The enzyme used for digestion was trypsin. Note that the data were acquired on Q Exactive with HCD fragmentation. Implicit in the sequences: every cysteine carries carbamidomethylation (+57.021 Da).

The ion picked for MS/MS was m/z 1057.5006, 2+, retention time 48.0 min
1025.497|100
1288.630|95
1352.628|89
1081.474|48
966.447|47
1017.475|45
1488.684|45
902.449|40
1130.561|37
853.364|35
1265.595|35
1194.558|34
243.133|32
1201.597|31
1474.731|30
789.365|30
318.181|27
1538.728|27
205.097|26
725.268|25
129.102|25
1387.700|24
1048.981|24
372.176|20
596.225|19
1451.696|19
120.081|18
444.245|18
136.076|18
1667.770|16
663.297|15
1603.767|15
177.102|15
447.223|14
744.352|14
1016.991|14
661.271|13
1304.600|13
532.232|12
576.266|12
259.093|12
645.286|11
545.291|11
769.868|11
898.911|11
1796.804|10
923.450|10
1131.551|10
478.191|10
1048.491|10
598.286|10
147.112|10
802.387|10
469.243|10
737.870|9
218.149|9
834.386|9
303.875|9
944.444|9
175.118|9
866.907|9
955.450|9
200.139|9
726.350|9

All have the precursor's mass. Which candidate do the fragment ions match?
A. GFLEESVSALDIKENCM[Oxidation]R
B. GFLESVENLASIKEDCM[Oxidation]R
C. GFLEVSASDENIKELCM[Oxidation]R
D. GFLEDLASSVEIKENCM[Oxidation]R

GFLEESVSALDIKENCM[Oxidation]R, listed as A.

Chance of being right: 0.99
Explained peaks:
- 1025.50: parent-64(2+)
- 1288.63: y11-64
- 1352.63: y11
- 1081.47: y8
- 966.45: y7
- 1017.48: y8-64
- 902.45: y7-64
- 1130.56: y9-64
- 853.36: y6
- 1265.60: y10
- 1194.56: y9
- 243.13: internal LE
- 1201.60: y10-64
- 1474.73: y13-64
- 789.37: y6-64
- 318.18: b3
- 1538.73: y13
- 205.10: b2
- 725.27: y5
- 1387.70: y12-64
- 1048.98: parent-17(2+)
- 372.18: internal LEE
- 596.23: y4
- 1451.70: y12
- 120.08: Imm-F
- 1667.77: y14
- 663.30: b6
- 1603.77: y14-64
- 177.10: a2
- 447.22: b4
- 744.35: b7-18
- 661.27: y5-64
- 532.23: y4-64
- 576.27: b5
- 259.09: internal EE
- 645.29: b6-18
- 769.87: y13(2+)
- 898.91: y15(2+)
- 1796.80: y15
- 923.45: y16-64(2+)
- 1048.49: parent-18(2+)
- 802.39: y14-64(2+)
- 737.87: y13-64(2+)
- 834.39: y14(2+)
- 175.12: y1
- 866.91: y15-64(2+)
- 955.45: y16(2+)
- 726.35: y12(2+)